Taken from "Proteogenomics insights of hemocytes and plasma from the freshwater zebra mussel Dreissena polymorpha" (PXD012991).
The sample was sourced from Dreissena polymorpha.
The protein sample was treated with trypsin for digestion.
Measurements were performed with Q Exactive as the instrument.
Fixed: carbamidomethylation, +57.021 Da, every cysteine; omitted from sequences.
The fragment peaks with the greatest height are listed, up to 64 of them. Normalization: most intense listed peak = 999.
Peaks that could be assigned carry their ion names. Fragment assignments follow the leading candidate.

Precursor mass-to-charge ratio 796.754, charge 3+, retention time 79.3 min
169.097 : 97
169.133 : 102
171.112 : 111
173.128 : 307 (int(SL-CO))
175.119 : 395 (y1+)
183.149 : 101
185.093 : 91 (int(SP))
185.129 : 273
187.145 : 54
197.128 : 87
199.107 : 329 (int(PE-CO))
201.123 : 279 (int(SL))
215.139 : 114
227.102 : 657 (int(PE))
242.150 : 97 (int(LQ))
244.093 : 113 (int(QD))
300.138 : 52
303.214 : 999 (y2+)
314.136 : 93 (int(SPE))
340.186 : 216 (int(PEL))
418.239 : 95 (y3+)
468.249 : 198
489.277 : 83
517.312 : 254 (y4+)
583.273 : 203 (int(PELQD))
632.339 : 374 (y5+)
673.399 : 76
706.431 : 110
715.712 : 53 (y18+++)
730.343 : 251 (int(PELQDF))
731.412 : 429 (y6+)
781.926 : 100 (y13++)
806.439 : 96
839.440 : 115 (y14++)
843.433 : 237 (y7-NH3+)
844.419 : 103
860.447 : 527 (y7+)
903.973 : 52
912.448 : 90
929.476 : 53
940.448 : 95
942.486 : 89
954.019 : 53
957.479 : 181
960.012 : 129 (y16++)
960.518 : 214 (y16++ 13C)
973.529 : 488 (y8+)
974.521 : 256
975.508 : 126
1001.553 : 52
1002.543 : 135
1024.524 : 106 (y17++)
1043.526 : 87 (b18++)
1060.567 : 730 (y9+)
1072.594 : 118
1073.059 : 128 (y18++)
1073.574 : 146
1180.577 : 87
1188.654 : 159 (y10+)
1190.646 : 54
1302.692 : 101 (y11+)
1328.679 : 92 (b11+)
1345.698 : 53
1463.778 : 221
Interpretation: (carb)-LSPELQDFLNKSLEVDVDKR [fair]
Neutral mass: 2387.240 Da